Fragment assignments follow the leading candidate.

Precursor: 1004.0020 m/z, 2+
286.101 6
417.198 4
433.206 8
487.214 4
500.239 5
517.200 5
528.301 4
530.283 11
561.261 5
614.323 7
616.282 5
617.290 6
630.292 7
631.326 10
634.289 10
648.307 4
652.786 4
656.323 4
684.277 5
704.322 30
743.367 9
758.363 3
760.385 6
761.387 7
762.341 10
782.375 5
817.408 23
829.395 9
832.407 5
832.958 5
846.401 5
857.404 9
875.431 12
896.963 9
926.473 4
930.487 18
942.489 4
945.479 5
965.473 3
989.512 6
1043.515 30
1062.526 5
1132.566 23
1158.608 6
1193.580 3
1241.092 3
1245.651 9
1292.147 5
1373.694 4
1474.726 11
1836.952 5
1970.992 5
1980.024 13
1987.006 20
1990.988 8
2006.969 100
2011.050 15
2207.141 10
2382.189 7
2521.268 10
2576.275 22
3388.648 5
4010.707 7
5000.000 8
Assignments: 433.206 (y3 +EER), 704.322 (y6 +GDV), 817.408 (y7 +L), 930.487 (y8 +L), 1132.566 (y10 +AM), 1245.651 (y11 +I), 1373.694 (y12 +Q), 896.963 (y16++), 487.214 (b5), 634.289 (b6 +F), 762.341 (b7 +Q), 875.431 (b8 +I), 1043.515 (y9-H2O), 614.323 (y11-H2O++), 616.282 (b6-H2O), 857.404 (b8-H2O)
Peptide: DVSGQFQIAMLLGDVEER
P(correct): 0.99
Lower-ranked matches: -
PTMs: none
Chemical formula: C86H139N23O30S
Mass error: +5.8 ppm
Backbone bonds with an ion: 9 of 17
Measured neutral mass: 2005.989 Da
Order not shown by the fragments: D1-V2, S3-Q5, A9-M10, G13-V15, E16-R18

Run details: The material is from Adineta vaga. The sample: material: whole animal soluble protein extract. Protease used: trypsin. The measurements were made on timsTOF Pro.